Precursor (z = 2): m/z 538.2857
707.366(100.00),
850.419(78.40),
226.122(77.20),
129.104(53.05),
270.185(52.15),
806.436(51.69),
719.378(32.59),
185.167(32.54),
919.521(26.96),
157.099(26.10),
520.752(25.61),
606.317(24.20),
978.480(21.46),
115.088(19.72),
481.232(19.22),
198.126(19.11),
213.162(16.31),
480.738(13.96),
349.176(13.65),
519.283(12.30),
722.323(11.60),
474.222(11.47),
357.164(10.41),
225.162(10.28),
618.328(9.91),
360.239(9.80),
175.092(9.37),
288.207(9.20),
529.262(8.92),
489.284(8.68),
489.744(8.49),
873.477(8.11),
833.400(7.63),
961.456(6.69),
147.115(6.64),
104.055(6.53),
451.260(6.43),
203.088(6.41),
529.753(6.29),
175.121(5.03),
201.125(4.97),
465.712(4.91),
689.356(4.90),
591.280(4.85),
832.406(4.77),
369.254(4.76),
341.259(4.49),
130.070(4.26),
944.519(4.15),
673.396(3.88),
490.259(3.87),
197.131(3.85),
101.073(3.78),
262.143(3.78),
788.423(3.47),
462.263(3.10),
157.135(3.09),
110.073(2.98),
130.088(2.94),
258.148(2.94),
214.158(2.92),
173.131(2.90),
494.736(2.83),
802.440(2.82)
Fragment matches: Imm-M 104.055 | y1-H2O 129.104 | y1-NH3 130.088 | y1 147.115 | a2 175.092 | y2-NH3 201.125 | b2 203.088 | y6 673.396 | y7 802.440 | y8 873.477 | y9 944.519
Best candidate: MAAELNDIAK
Certainty: fairly confident
Bond coverage: 5 of 9
Probable second peptide in the scan: GVLVTSGLSDK/2 at m/z 538.31, with b2 157.099 | y2 262.143 | b3 270.185 | y3 349.176 | b4 369.254 | y4 462.263 | y5 519.283 | y6 606.317 | y7 707.366 | y8 806.436 | y9 919.521

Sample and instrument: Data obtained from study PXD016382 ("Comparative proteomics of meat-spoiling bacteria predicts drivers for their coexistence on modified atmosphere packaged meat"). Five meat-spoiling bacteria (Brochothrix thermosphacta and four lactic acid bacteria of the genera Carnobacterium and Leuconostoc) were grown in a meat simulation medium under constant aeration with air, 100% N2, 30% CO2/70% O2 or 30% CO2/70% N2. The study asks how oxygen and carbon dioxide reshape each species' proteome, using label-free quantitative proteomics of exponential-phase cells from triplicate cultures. Sample details: material: bacterial cells; medium: meat simulation medium; time: exponential growth phase. Digested with trypsin. The instrument in this experiment was Q Exactive HF-X; ions were fragmented by HCD.